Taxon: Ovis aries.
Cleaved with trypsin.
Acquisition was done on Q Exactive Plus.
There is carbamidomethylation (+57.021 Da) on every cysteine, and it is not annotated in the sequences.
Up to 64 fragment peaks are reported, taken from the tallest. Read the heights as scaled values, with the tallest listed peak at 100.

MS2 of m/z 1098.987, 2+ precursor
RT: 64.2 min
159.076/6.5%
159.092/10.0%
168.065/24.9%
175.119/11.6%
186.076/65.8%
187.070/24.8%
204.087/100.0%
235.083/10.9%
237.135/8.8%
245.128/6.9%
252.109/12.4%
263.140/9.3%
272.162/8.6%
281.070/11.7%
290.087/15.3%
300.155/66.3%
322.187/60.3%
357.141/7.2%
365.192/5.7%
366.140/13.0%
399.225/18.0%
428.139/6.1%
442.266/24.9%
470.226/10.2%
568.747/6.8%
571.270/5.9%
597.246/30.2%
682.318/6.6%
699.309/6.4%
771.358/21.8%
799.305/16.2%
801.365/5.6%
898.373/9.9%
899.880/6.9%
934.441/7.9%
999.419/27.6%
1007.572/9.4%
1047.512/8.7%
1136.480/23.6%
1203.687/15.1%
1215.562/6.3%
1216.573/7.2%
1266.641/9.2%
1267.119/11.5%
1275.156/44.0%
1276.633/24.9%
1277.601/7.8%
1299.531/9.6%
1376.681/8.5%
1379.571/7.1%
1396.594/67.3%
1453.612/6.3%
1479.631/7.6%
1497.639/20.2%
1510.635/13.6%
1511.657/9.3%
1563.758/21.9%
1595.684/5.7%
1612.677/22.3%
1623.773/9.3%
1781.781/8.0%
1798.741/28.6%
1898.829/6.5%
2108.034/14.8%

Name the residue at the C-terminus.
R (arginine).

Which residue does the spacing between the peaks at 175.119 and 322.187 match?
Observed 147.068, residue mass 147.068, matched to phenylalanine (F).

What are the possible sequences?
DALVWDTPYHTVSDCDFR, 0.99

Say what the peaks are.
159.076 a2, 159.092 immonium W, 175.119 y1, 187.070 b2, 272.162 a3, 300.155 b3, 322.187 y2, 399.225 b4, 568.747 y9^2, 597.246 y4, 682.318 b6-H2O, 799.305 y6, 898.373 y7, 899.880 y14^2, 999.419 y8, 1136.480 y9, 1299.531 y10, 1379.571 y11-NH3, 1396.594 y11, 1479.631 y12-H2O, 1497.639 y12, 1612.677 y13, 1798.741 y14

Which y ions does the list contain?
y1, y2, y4, y6, y7, y8, y9, y10, y11, y12, y13 and y14.

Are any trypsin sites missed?
Missed sites: 0.

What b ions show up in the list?
b2, b3 and b4.

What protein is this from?
Acyl-CoA synthetase short chain family member 1 (ACSS1, A0AC11B6U5), residues 65 to 82 (shared; other genes: 1).